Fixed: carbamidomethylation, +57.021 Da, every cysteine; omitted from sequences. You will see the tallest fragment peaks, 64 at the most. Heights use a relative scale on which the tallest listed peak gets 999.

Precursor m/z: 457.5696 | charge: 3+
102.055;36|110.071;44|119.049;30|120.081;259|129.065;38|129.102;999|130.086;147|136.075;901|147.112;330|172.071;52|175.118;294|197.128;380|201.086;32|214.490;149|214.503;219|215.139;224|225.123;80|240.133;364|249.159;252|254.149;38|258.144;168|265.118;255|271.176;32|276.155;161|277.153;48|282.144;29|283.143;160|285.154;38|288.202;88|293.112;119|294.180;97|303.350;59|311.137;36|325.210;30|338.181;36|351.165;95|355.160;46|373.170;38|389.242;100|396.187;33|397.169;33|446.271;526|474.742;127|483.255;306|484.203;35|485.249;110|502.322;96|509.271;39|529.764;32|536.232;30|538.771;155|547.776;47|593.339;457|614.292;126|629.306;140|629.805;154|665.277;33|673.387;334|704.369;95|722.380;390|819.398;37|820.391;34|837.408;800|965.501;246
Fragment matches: 175.118 (y1), 288.202 (y2), 446.271 (y4), 593.339 (y5), 722.380 (y6), 837.408 (y7), 965.501 (y8), 483.255 (y8 2+), 547.776 (y9 2+), 629.306 (y10 2+), 277.153 (b2), 271.176 (y2-NH3), 704.369 (y6-H2O), 819.398 (y7-H2O), 474.742 (y8-NH3 2+), 538.771 (y9-H2O 2+), 249.159 (a2), 197.128 (int TI-H2O), 215.139 (int TI), 240.133 (int EK-H2O), 258.144 (int EK), 265.118 (int YE-CO), 293.112 (int YE), 355.160 (int EKD-H2O), 373.170 (int EKD), 536.232 (int YEKD), 102.055 (Imm-E), 120.081 (Imm-F), 136.075 (Imm-Y), 629.805 (y10 2+ iso1)
What it could be:
  IYEKDEFGTIR, confident
Elemental formula: C62H95N15O20; Monoisotopic mass: 1369.6878 Da; Error: -0.6 ppm; Bond coverage: 9 of 10; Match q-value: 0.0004; Order not shown by the fragments: G8-T9

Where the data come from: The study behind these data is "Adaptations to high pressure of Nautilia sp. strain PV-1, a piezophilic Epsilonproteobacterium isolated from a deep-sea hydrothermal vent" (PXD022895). Sample from Nautilia sp. PV-1. Sample conditions: strain: PV-1; material: cells; genome: NZ_CP026530. Protein digestion was performed with trypsin. MS used: Q Exactive HF.